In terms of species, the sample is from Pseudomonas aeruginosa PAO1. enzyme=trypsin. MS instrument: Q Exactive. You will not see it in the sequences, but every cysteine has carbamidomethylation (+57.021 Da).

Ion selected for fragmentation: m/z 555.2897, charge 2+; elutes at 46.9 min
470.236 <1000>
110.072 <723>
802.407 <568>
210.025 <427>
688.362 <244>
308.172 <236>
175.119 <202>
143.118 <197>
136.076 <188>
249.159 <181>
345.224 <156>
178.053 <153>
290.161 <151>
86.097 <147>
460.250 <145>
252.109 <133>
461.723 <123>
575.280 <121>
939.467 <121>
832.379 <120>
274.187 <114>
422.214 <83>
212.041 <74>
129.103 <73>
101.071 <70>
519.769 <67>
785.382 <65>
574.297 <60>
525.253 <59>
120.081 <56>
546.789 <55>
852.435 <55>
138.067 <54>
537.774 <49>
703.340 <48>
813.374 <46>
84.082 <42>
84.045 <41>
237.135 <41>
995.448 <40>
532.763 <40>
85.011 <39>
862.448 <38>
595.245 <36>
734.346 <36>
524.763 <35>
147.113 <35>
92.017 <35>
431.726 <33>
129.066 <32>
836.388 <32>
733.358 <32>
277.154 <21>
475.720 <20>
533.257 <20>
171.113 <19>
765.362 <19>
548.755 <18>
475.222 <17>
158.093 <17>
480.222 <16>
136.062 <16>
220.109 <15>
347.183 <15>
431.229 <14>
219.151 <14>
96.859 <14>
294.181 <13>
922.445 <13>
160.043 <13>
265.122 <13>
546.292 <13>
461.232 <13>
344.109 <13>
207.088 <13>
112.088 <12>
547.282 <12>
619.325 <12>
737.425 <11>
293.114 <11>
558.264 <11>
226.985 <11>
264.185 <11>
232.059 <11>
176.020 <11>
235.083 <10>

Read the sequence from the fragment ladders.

The 2+ precursor at m/z 555.2897 corresponds to a neutral mass of 1108.565 Da.

y ions read from the C-terminal end; the starting point is water plus a proton (19.018):
y1 175.119: +156.101 = R
y2 274.187: +99.068 = V
y3 345.224: +71.037 = A
y4 460.250: +115.026 = D
y5 575.280: +115.030 = D
y6 688.362: +113.082 = L/I
y7 802.407: +114.045 = N
y8 939.467: +137.060 = H
Subtract the last y ion from the whole peptide (MH+): 170.11 = a gap that fits A + V, or G + L/I (order open)

Start at 1.007 (a proton) and follow the b series from the N-terminus:
b2 171.113: +170.106 = a gap that fits A + V, or G + L/I (order open)
b3 308.172: +137.059 = H
b4 422.214: +114.042 = N
b ion 765.362: +343.148 = residues left unassigned
b ion 836.388: +71.026 = A
Gap from the last b ion to MH+ - H2O: 255.17 = a gap that fits R + V (order open)

Result: [170.106 Da]HNLDDAVR, incomplete where a mass is shown. Leu and Ile weigh the same, so both are written L.

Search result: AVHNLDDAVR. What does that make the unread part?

The gap of 170.106 is AV, calculated 170.106.
Calculated mass 1108.563 Da; observed 1108.565 Da.

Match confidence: very high
Labelled peaks: imm L/I 86.097 | imm H 110.072 | imm R-NH3 112.088 | a2 143.118 | y1-NH3 158.093 | b2 171.113 | y1 175.119 | internal VH 237.135 | internal HN 252.109 | y2 274.187 | b3-H2O 290.161 | b3 308.172 | y3 345.224 | b4 422.214 | y4 460.250 | y8-H2O^2 461.232 | y8-NH3^2 461.723 | y8^2 470.236 | internal HNLD 480.222 | y9^2 519.769 | prec-H2O^2 546.292 | y5 575.280 | y6 688.362 | b7 765.362 | y7-NH3 785.382 | y7 802.407 | b8 836.388 | y8-NH3 922.445 | y8 939.467